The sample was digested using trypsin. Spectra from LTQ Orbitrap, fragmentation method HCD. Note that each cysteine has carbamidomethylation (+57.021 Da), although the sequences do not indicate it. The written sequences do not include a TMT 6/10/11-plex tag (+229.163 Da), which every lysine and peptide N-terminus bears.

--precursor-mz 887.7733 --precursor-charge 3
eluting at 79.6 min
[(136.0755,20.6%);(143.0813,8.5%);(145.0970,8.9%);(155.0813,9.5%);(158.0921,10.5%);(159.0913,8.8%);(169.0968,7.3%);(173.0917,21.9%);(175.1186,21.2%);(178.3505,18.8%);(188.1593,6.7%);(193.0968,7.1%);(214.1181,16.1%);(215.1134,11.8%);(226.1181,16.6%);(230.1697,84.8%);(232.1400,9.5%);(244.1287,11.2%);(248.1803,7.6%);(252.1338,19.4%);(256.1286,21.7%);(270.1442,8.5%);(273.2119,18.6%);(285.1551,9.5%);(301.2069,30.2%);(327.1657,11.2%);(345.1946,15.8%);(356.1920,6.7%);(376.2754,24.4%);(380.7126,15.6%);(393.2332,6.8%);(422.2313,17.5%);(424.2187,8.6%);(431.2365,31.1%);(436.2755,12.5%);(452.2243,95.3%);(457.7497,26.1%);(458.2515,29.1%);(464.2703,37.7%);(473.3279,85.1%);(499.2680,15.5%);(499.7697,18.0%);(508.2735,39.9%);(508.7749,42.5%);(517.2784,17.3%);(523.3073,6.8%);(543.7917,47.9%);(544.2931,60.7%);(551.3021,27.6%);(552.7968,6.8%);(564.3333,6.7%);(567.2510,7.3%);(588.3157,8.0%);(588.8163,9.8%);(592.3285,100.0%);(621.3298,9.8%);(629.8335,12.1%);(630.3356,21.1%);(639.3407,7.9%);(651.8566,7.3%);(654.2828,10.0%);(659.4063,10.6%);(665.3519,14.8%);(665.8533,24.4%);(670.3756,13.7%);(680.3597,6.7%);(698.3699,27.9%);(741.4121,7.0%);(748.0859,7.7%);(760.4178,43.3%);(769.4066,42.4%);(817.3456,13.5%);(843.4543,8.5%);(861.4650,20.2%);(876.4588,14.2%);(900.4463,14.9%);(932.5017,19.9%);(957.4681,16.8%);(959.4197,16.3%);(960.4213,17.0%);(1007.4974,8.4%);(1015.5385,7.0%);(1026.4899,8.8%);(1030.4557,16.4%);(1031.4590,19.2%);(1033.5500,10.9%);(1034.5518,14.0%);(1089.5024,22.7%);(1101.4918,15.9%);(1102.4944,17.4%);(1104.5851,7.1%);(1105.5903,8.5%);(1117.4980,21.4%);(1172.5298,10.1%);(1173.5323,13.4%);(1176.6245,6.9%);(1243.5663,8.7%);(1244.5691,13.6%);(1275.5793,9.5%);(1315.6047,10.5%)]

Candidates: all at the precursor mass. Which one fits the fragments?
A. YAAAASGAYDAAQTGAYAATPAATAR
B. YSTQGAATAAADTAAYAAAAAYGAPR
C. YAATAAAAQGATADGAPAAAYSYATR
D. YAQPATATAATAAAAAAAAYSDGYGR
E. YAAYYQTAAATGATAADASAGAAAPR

(D)
Matched b and y ion counts: 3 for A, 3 for B, 5 for C, 19 for D and 5 for E.

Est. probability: 0.99
Annotated peaks:
  175.1186 y1
  232.1400 y2
  452.2243 y4
  567.2510 y5
  654.2828 y6
  817.3456 y7
  959.4197 y9
  1030.4557 y10
  1101.4918 y11
  1172.5298 y12
  1243.5663 y13
  393.2332 b1
  464.2703 b2
  592.3285 b3
  760.4178 b5
  861.4650 b6
  932.5017 b7
  1033.5500 b8
  1104.5851 b9
  158.0921 y1-NH3
  215.1134 y2-NH3
  1026.4899 y23-H2O 2+
  843.4543 b6-H2O
  1015.5385 b8-H2O
  436.2755 a2
  564.3333 a3
  214.1181 int(AAA)
  226.1181 int(ATA-H2O)
  244.1287 int(ATA)
  252.1338 int(PAT-H2O)
  270.1442 int(PAT)
  285.1551 int(AAAA)
  136.0755 Imm-Y
  230.1697 intact tag
  960.4213 y9 M+1
  1031.4590 y10 M+1
  1034.5518 b8 M+1
  1102.4944 y11 M+1
  1105.5903 b9 M+1
  1173.5323 y12 M+1
Apparently also in the isolation window: AYSFAMGCWPK (2+), giving y1 376.2754, y2 473.3279, b3 551.3021, y3 659.4063, b4 698.3699, b5 769.4066, y5 876.4588, b6 900.4463, b7 957.4681, y6 1007.4974, b8 1117.4980